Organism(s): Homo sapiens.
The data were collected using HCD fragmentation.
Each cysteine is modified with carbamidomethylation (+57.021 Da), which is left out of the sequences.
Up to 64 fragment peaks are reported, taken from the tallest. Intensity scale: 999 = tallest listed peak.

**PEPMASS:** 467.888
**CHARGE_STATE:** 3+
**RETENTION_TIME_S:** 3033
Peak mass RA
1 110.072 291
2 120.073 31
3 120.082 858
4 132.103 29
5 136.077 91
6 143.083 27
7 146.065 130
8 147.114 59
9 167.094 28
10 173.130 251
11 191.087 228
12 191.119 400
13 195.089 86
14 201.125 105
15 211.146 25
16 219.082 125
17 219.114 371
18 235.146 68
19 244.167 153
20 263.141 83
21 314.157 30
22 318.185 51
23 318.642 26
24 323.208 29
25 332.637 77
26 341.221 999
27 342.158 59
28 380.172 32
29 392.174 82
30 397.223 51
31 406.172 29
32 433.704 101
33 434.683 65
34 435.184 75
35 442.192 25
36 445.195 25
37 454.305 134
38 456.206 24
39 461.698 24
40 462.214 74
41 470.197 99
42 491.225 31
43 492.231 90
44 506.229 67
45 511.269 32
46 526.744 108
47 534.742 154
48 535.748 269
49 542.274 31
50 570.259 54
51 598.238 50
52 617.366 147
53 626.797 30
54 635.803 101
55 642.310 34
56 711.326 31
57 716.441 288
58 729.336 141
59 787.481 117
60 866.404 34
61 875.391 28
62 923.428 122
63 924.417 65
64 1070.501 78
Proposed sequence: MSIFGHSMGGHGAL (0.99)
Mods: none
Elemental formula: C60H92N18O17S2
Intensity explained: 37%
Bonds covered: 10 of 13
Source protein: S-formylglutathione hydrolase (ESD, P10768)
Position in protein: 143-156
Neutral mass: 1400.642 Da
Stretches of unproven order: H11-A13
Annotated peaks: [(132.103, "y1 +L"), (397.223, "y4 +HGA"), (511.269, "y6 +GG"), (642.310, "y7 +M"), (729.336, "y8 +S"), (866.404, "y9 +H"), (433.704, "y9²⁺"), (923.428, "y10 +G"), (462.214, "y10²⁺"), (1070.501, "y11 +F"), (535.748, "y11²⁺"), (635.803, "y13²⁺ +SI"), (219.082, "b2 +MS"), (711.326, "y8-H2O"), (526.744, "y11-H2O²⁺"), (626.797, "y13-H2O²⁺"), (314.157, "b3-H2O"), (191.087, "a2"), (342.158, "int(FGH)"), (110.072, "Imm-H"), (120.082, "Imm-F")]
Probably mixed in: FAVYLPPK, 2+, precursor 467.78. Ions: y1 147.114, b2 219.114, y2 244.167, b3 318.185, y3 341.221, y4 454.305, y6 716.441, y7 787.481